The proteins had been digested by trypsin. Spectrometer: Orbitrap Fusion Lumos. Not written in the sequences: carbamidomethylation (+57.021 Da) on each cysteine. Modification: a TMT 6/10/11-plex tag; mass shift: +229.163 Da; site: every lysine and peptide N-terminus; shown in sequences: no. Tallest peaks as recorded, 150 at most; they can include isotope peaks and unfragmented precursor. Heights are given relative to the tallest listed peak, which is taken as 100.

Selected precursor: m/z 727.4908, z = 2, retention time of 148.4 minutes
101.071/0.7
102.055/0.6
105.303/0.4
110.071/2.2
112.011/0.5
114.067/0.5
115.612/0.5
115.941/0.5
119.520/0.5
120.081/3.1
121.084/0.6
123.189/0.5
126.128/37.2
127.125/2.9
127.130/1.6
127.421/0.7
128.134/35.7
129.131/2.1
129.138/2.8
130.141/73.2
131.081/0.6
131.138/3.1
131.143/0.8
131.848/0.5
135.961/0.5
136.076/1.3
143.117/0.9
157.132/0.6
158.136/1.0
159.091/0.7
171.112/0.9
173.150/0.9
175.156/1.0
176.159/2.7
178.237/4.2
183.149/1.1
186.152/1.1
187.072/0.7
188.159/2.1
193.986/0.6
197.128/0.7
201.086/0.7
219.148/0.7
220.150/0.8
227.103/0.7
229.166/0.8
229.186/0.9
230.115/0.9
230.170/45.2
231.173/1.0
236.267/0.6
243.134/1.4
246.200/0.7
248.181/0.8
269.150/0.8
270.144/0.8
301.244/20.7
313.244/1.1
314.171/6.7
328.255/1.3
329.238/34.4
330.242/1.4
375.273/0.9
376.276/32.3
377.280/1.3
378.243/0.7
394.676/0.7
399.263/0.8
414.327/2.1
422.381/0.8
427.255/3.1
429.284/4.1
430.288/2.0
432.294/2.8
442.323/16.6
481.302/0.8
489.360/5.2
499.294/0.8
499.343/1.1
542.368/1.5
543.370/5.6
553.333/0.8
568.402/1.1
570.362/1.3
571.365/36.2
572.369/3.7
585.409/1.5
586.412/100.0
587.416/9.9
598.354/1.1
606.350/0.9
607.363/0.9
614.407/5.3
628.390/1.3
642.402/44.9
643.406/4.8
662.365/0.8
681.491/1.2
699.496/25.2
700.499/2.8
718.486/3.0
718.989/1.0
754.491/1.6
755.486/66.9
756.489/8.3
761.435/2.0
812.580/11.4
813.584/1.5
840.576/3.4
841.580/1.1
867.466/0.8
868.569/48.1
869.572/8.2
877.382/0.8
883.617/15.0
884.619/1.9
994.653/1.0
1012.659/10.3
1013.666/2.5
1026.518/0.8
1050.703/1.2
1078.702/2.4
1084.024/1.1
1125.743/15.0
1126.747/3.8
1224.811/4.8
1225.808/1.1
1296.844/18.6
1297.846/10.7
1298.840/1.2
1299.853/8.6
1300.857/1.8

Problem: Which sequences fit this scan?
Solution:
1. VLEALLPLK | 99%

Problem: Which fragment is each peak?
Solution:
y1	376.276
y2	489.360
y3	586.412
y4	699.496
y5	812.580
y6	883.617
y7	1012.659
y8	1125.743
b1	329.238
b2	442.323
b3	571.365
b4	642.402
b5	755.486
b6	868.569
b8	1078.702
y3-H2O	568.402
y7-H2O	994.653
a1	301.244
a2	414.327
a3	543.370
a4	614.407
a6	840.576
p-H2O++	718.486
internal EA	201.086
internal LE	243.134
internal LEA	314.171
internal LEAL	427.255
imm(E)	102.055
whole tag	230.170
reporter	126.128
reporter	127.125
reporter	127.130
reporter	128.134
reporter	129.131
reporter	129.138
reporter	130.141
reporter	131.138
reporter	131.143
whole tag isotope	231.173
b1 isotope	330.242
y1 isotope	377.280
b3 isotope	572.369
y3 isotope	587.416
b4 isotope	643.406
y4 isotope	700.499
p-H2O++ isotope	718.989
b5 isotope	756.489
y5 isotope	813.584
a6 isotope	841.580
b6 isotope	869.572
y6 isotope	884.619
y7 isotope	1013.666
y8 isotope	1126.747

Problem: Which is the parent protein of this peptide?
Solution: Fatty acid synthase (FASN, A0ABI7YDG3), residues 2540 to 2548.